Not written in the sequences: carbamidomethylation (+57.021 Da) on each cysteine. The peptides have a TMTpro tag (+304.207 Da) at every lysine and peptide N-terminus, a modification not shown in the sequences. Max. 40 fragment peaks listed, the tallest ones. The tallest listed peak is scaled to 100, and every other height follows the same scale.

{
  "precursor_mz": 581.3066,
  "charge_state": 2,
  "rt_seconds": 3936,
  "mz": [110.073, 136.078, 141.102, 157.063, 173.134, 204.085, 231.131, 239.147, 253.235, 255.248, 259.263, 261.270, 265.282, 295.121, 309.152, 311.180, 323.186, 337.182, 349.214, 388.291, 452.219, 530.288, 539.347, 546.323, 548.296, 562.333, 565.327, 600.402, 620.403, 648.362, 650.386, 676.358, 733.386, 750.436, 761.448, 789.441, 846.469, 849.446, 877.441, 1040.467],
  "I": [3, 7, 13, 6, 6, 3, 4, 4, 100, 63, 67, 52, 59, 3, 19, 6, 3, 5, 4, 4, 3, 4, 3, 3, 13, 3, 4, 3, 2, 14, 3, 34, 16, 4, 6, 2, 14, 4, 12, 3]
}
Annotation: {"b3 +GEG": 548.296, "b4 +Q": 676.358, "b5 +L": 789.441, "b6 +G": 846.469, "b3-H2O": 530.288, "a4": 648.362, "a5": 761.448}
Candidate: GEGQLGPAE
Posterior probability: 45%
Next best: something unlisted 55%
Observed mass: 1160.599 Da

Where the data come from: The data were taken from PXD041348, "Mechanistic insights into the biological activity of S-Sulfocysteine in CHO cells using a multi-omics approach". The biological material was derived from Cricetulus griseus. Sample details: run type: fraction series; strain: CHO-K1 GS; material: cells; extract: tryptic peptides, high pH reversed-phase fraction; fraction: fraction 1. Digestion protease: trypsin. The mass spectrometer used for acquisition was timsTOF Pro.